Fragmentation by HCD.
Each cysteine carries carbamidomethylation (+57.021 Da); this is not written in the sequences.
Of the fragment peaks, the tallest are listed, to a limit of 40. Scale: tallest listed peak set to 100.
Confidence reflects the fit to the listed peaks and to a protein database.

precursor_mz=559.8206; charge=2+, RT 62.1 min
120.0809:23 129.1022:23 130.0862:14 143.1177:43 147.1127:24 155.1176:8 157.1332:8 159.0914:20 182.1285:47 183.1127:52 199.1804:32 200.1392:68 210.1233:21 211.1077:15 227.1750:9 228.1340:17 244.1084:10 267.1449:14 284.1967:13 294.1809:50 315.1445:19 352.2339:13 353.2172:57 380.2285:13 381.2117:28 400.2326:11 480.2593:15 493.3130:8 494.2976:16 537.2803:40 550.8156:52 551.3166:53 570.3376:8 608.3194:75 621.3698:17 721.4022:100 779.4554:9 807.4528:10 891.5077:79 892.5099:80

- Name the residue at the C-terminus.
  That is lysine (K).

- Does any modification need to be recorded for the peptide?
  None.

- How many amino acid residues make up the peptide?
  The peptide is 10 residues long.

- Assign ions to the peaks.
  y1 +K	147.1127
y2 +F	294.1809
y3 +W	480.2593
y4 +G	537.2803
y5 +A	608.3194
y6 +L	721.4022
y8 +GI	891.5077
b2 +QV	228.1340
y1-H2O	129.1022
y1-NH3	130.0862
b2-H2O	210.1233
b2-NH3	211.1077
b3-H2O	267.1449
b4-H2O	380.2285
b4-NH3	381.2117
b5-H2O	493.3130
b5-NH3	494.2976
b7-H2O	621.3698
b8-H2O	807.4528
a2	200.1392
parent-H2O++	550.8156
IL-CO internal	199.1804
IL internal	227.1750
GW internal	244.1084
GIL internal	284.1967
AGW internal	315.1445
Imm-F	120.0809
Imm-W	159.0914
parent-H2O++ 13C	551.3166
y8 13C	892.5099

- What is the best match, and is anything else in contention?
  1) QVGILAGWFK - 99%

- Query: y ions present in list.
  y1, y2, y3, y4, y5, y6 and y8.

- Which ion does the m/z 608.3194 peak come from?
  The identity of the m/z 608.3194 peak is y5: the last 5 residues (AGWFK), charge 1+.